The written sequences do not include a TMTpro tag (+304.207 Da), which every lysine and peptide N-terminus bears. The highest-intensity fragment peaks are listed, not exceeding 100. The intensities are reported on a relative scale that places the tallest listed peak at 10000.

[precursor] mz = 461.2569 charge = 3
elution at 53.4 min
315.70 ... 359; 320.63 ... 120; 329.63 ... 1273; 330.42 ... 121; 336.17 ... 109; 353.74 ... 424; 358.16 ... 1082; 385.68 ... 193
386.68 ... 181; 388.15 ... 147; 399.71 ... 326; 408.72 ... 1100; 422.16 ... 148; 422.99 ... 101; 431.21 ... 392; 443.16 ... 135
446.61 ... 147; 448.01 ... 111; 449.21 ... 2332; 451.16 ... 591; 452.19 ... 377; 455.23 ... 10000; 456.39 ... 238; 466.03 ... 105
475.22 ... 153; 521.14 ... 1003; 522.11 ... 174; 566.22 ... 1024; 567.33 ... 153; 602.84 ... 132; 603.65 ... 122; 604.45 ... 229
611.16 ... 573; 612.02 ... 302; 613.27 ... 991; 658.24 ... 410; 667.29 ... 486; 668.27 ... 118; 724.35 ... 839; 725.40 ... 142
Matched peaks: {"451.16": "y1", "566.22": "y2", "667.29": "y3", "724.35": "y4", "431.21": "y5++", "521.14": "b2", "658.24": "b3", "329.63": "b3++", "358.16": "b4++", "408.72": "b5++", "353.74": "y4-H2O++", "399.71": "b5-H2O++", "455.23": "p-H2O+++", "522.11": "b2 M+1", "567.33": "y2 M+1", "668.27": "y3 M+1", "725.40": "y4 M+1"}
Interpretation: TDHGTDK - firm, 99%
Elemental formula: C46[13C]14H98N12[15N]4O20; Share of listed intensity explained: 72%; Bonds covered: 5 of 6; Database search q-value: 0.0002; Protein: KAT8 regulatory NSL complex subunit 1 (KANSL1, Q7Z3B3); Residues: 504-510; Order taken from the database: T1-D2

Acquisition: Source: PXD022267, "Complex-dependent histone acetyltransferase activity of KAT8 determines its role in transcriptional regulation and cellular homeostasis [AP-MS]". The sample comes from Homo sapiens. Experimental condition: strain: THP-1; material: cells, anti-FLAG immunoprecipitate; treatment: anti-FLAG pull-down; mixed bait: parental, FLAG-KANSL2, FLAG-KANSL3, FLAG-KAT8. The proteins had been digested by trypsin. Setup: Orbitrap Fusion Lumos, CID. MS2 resolution: low (0.5 m/z tolerance).